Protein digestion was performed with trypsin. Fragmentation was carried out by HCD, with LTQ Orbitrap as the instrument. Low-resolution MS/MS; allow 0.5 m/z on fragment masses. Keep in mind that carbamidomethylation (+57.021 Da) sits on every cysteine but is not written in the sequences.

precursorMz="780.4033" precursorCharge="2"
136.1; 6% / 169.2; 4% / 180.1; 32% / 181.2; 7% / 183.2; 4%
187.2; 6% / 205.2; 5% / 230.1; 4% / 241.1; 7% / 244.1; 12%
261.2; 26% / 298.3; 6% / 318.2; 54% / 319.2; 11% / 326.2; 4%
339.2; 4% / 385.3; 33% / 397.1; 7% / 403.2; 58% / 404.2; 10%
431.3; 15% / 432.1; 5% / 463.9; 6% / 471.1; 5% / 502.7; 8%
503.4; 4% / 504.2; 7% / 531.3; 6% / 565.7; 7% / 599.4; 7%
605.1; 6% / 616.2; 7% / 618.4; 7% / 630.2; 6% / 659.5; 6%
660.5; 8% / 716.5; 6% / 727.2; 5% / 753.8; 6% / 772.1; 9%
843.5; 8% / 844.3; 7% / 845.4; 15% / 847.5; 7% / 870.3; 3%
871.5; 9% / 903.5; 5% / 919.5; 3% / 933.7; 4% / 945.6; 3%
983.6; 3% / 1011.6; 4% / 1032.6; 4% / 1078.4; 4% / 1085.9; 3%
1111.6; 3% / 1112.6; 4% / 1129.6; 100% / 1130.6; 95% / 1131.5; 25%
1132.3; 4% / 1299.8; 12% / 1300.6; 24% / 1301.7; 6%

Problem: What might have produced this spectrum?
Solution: IM[Oxidation]GIPEDEQTGLLK 0.99

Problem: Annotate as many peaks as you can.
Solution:
- b2-NH3+, 244.1
- b2+, 261.2
- b3+, 318.2
- a4+, 403.2
- b4+, 431.3
- b4+ isotope, 432.1
- y5+, 531.3
- y6+, 659.5
- y8+, 903.5
- b9-H2O+, 1011.6
- y9+, 1032.6
- y10-H2O+, 1111.6
- y10+, 1129.6
- y12+, 1299.8
- b12+, 1300.6
- b12+ isotope, 1301.7

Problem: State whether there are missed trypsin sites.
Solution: There are none.

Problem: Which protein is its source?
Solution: Myosin-9a isoform X1 (myh9a, A0A8M2BD16), residues 333 to 346.

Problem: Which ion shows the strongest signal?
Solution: m/z 1129.6 is identified as y10+, representing the last 10 residues (PEDEQTGLLK), charge 1+.

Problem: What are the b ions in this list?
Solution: b2, b3, b4 and b12.